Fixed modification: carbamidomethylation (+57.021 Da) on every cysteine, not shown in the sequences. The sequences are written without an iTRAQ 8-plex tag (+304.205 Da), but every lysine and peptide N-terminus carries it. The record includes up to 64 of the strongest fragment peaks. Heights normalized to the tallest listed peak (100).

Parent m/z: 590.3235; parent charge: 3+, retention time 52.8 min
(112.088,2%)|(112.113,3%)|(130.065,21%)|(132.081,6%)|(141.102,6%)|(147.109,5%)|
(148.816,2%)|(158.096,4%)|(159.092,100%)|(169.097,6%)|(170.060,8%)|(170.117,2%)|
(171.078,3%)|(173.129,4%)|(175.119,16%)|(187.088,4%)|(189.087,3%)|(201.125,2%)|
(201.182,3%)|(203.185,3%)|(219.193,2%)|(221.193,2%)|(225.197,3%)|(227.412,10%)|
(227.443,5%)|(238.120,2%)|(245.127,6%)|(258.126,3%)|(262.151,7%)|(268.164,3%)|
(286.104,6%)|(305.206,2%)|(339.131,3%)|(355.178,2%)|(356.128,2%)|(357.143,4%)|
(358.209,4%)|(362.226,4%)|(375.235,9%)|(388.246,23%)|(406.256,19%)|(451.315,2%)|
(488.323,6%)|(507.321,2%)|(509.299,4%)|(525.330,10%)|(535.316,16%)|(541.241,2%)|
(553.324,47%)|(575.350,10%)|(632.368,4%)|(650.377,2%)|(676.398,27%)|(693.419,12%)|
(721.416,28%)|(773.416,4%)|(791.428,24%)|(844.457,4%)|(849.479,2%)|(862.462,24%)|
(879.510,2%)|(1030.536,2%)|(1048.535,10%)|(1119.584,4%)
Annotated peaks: 112.088 is imm(R-NH3), 141.102 is internal-PA-CO, 159.092 is imm(W), 169.097 is internal-PA, 173.129 is internal-SI-CO, 175.119 is y1, 189.087 is internal-TS, 201.125 is internal-SI, 245.127 is y2-NH3, 262.151 is y2, 355.178 is internal-PAW, 358.209 is y3-NH3, 375.235 is y3, 406.256 is b1, 488.323 is y4, 525.330 is a2, 535.316 is b2-H2O, 541.241 is internal-PAWAD, 553.324 is b2, 575.350 is y5, 632.368 is b3-H2O, 650.377 is b3, 676.398 is y6, 693.419 is a4, 721.416 is b4, 773.416 is y7-H2O, 791.428 is y7, 844.457 is y8-H2O, 862.462 is y8, 1030.536 is y9-H2O, 1048.535 is y9, 1119.584 is y10
Best candidate: TFPAWADTSILSR
Estimated confidence: near certain
Lower-ranked matches: none
Modified residues: only the fixed ones; Cleavages seen: 12 of 12; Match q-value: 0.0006; Neutral mass: 1767.949 Da; Residues the ladder does not order: none

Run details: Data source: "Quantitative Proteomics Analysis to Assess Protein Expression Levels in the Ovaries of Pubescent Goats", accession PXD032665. Species of origin: Capra hircus. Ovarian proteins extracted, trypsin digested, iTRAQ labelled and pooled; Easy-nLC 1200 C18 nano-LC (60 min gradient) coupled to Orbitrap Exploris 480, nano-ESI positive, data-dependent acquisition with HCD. Experimental condition: strain: Anhui white goat; material: ovary; itraq mix: prepubertal and pubertal ovaries. The proteins had been digested by trypsin.